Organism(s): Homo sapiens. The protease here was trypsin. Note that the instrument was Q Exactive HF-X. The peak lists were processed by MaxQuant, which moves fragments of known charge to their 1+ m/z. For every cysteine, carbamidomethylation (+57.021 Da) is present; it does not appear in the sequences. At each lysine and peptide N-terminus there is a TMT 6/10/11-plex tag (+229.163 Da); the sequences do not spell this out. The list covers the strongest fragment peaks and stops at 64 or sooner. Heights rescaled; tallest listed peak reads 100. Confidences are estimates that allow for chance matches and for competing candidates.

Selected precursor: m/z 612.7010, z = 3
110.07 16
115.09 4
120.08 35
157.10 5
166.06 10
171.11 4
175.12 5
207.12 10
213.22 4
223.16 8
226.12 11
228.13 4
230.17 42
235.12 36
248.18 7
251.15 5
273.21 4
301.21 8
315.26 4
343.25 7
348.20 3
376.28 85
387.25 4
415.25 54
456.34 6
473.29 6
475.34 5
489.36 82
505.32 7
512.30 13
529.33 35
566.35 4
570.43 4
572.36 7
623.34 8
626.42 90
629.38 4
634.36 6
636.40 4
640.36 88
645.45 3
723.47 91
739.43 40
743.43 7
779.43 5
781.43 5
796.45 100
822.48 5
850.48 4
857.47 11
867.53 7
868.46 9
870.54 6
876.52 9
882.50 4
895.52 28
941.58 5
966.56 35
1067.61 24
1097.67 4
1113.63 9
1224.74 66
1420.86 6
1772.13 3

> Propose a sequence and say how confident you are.
ANPQVGVAFPHIK, probability 0.99

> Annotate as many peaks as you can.
y1 +K (376.28); y2 +I (489.36); y3 +H (626.42); y4 +P (723.47); y5 +F (870.54); y6 +A (941.58); y8 +GV (1097.67); b1 +A (301.21); b2 +N (415.25); b3 +P (512.30); b4 +Q (640.36); b5 +V (739.43); b6 +G (796.45); b7 +V (895.52); b8 +A (966.56); b9 +F (1113.63); b4-NH3 (623.34); b6-NH3 (779.43); a1 (273.21); a2 (387.25); a7 (867.53); internal-VG (157.10); internal-VA (171.11); internal-PH-CO (207.12); internal-HI-CO (223.16); internal-PQ (226.12); internal-QV (228.13); internal-PH (235.12); internal-HI (251.15); internal-PHI (348.20); imm. H (110.07); imm. F (120.08); tag ion (230.17)

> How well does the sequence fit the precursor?
m/z calculated: 612.7014. Resulting error: -0.6 ppm.

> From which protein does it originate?
X-ray repair cross-complementing protein 5 (XRCC5, P13010), residues 401 to 413.

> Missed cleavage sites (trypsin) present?
There are none.